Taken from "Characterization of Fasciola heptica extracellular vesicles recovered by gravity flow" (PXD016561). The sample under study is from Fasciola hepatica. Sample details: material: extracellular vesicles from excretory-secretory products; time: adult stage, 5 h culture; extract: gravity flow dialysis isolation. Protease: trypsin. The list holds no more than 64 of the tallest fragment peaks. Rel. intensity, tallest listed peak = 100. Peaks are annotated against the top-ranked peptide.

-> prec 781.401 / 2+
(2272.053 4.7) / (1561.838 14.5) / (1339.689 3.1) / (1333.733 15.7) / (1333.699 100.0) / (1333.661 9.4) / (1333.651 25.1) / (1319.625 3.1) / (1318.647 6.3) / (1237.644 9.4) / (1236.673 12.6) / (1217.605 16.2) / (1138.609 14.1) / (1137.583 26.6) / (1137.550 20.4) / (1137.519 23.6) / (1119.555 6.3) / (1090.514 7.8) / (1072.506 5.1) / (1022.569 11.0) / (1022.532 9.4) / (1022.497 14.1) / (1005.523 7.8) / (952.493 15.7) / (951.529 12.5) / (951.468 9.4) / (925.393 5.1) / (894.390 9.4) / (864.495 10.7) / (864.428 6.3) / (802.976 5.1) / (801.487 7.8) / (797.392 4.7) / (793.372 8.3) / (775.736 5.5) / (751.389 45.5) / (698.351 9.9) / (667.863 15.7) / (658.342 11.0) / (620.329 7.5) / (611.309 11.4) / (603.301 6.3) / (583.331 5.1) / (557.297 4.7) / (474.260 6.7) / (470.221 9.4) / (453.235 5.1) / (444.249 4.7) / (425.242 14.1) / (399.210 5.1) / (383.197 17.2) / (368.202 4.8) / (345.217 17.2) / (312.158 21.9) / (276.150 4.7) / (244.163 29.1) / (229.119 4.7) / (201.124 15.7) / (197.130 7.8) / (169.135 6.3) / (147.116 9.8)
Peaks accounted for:
y1+ +K	147.116
y2+ +P	244.163
y3+ +T	345.217
y5+ +QF	620.329
y6+ +M	751.389
y9+ +ASI	1022.532
y10+ +D	1137.550
y12+ +PV	1333.699
b2+ +DL	229.119
b4+ +PV	425.242
b6+ +DA	611.309
b7+ +S	698.351
b11+	1217.605
b12+ +T	1318.647
y9-NH3+	1005.523
y10-H2O+	1119.555
y12-H2O++	658.342
a2+	201.124
int PV-CO	169.135
int PV	197.130
int PVD	312.158
int PVDA	383.197
Call: DLPVDASIMQFTPK (confident)
Mods: none
Chemical formula: C70H112N16O22S
Matched intensity: 51%
Bond coverage: 10 of 13
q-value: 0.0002
Protein match: Heat shock 70 kDa protein 4 (D915_008102, A0A4E0R492)
Protein positions: 586-599
Order taken from the database: D1-L2, P3-V4, Q10-F11